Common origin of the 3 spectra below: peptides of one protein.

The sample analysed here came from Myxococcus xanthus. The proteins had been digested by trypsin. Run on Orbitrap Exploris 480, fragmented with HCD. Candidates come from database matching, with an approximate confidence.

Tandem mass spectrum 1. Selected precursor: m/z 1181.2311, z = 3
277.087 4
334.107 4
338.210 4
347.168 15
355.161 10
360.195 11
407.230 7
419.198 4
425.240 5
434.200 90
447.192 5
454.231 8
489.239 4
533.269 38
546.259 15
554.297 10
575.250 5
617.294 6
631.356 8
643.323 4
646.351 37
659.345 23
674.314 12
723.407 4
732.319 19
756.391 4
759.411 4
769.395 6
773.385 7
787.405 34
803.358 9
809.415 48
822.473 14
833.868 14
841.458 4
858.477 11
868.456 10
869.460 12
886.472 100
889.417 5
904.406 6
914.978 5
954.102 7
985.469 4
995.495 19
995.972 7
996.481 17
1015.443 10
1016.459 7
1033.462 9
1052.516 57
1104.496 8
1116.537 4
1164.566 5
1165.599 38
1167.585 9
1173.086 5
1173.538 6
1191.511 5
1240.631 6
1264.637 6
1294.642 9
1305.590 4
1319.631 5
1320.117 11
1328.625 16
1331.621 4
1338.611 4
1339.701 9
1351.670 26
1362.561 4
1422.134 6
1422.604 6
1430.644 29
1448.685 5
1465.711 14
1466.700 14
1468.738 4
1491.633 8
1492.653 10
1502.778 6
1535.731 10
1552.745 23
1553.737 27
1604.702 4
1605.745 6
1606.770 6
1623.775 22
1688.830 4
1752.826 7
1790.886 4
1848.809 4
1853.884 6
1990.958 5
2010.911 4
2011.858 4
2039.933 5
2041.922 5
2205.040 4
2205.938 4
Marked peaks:
347.168 → y(3)
434.200 → y(4)
533.269 → y(5)
646.351 → y(6)
809.415 → y(7)
995.495 → y(8)
1052.516 → y(9)
1165.599 → y(10)
1294.642 → y(11)
1351.670 → y(12)
1465.711 → y(13)
1552.745 → y(14)
1623.775 → y(15)
1752.826 → y(16)
1853.884 → y(17)
2039.933 → y(19)
1328.625 → y(25)²⁺
360.195 → b(3)
489.239 → b(4)
546.259 → b(5)
659.345 → b(6)
787.405 → b(7)
886.472 → b(8)
1240.631 → b(12)
1339.701 → b(13)
1502.778 → b(14)
1688.830 → b(16)
1448.685 → y(13)-NH3
1535.731 → y(14)-NH3
1606.770 → y(15)-NH3
1320.117 → y(25)-NH3²⁺
425.240 → b(4)-CH4SO
723.407 → b(7)-CH4SO
769.395 → b(7)-H2O
822.473 → b(8)-CH4SO
868.456 → b(8)-H2O
759.411 → a(7)
858.477 → a(8)
277.087 → int(M(+15.99)E)
334.107 → int(M(+15.99)EG)
355.161 → int(PAGE)
447.192 → int(M(+15.99)EGI)
454.231 → int(PAGEV)
617.294 → int(PAGEVY)
1553.737 → y(14)+i
Candidate sequences:
#1 LVM(+15.99)EGIQVPAGEVYDATEASNGELGWYLVSDGR (confidence 99%)

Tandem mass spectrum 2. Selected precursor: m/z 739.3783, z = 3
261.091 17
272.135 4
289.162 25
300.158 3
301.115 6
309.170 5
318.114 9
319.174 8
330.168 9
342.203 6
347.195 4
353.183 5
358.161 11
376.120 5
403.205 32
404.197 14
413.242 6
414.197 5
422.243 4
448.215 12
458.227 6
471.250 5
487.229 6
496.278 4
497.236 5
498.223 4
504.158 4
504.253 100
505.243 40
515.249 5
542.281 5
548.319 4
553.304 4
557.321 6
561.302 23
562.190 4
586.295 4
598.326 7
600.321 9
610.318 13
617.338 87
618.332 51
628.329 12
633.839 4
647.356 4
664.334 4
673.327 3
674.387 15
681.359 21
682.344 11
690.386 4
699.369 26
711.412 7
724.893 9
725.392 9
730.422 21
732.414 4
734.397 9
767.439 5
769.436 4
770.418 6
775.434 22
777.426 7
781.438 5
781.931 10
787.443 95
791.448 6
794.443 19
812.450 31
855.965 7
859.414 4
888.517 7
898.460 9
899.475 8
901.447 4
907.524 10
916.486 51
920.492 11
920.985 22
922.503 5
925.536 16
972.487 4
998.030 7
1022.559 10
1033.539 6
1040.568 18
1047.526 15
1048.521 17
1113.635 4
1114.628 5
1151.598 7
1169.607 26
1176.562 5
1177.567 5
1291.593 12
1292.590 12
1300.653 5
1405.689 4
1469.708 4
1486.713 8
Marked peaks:
289.162 → y(2)
403.205 → y(3)
504.253 → y(4)
617.338 → y(5)
309.170 → y(5)²⁺
730.422 → y(6)
787.443 → y(7)
916.486 → y(8)
1047.526 → y(9)
1176.562 → y(10)
1291.593 → y(11)
330.168 → b(3)
458.227 → b(4)
515.249 → b(5)
628.329 → b(6)
699.369 → b(7)
812.450 → b(8)
925.536 → b(9)
1040.568 → b(10)
1169.607 → b(11)
1300.653 → b(12)
1486.713 → b(14)
272.135 → y(2)-NH3
487.229 → y(4)-NH3
769.436 → y(7)-H2O
770.418 → y(7)-NH3
497.236 → b(5)-H2O
498.223 → b(5)-NH3
610.318 → b(6)-H2O
681.359 → b(7)-H2O
682.344 → b(7)-NH3
794.443 → b(8)-H2O
907.524 → b(9)-H2O
1022.559 → b(10)-H2O
1151.598 → b(11)-H2O
261.091 → int(EM)
300.158 → int(EGL)
301.115 → int(DQG)
318.114 → int(MEG)
342.203 → int(LLD)
358.161 → int(LDE)
376.120 → int(DEM)
413.242 → int(ALLD)
414.197 → int(LDQG)
1048.521 → y(9)+i
1177.567 → y(10)+i
1292.590 → y(11)+i
Candidate sequences:
#1 TLDQGLALLDEMEGLLTNNR (confidence 99%)

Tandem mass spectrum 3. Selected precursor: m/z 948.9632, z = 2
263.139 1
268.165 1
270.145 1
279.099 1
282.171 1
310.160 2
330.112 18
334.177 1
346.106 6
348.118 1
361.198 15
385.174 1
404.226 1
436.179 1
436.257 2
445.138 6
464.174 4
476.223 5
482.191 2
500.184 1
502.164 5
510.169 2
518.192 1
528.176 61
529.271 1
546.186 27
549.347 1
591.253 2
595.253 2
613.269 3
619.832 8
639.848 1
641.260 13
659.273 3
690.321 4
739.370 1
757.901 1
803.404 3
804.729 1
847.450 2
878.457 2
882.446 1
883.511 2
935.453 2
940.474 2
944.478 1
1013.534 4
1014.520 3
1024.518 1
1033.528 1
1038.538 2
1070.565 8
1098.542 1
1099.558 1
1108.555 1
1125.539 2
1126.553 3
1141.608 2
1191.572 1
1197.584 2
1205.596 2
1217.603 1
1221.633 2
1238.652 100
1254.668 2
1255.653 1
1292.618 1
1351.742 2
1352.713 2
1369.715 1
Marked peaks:
361.198 → y(2)
476.223 → y(3)
591.253 → y(4)
690.321 → y(5)
803.404 → y(6)
1013.534 → y(8)
1070.565 → y(9)
1141.608 → y(10)
1238.652 → y(11)
619.832 → y(11)²⁺
1351.742 → y(12)
330.112 → b(3)
445.138 → b(4)
546.186 → b(5)
659.273 → b(6)
1221.633 → y(11)-NH3
482.191 → b(5)-CH4SO
528.176 → b(5)-H2O
641.260 → b(6)-H2O
518.192 → a(5)
268.165 → int(GPI)
436.257 → int(PAGPI)
Candidate sequences:
#1 (-17.03)-QAM(+15.99)DTIPAGPIIVDDWR (confidence 99%)

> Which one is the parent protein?
NADH-quinone oxidoreductase subunit D (nuoD, Q1D8S7).

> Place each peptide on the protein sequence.
TLDQGLALLDEMEGLLTNNR (199-218), QAMDTIPAGPIIVDDWR (298-314), LVMEGIQVPAGEVYDATEASNGELGWYLVSDGR (336-368).

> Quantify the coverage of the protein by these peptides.
The coverage comes to 70 of 415 residues, or 17%.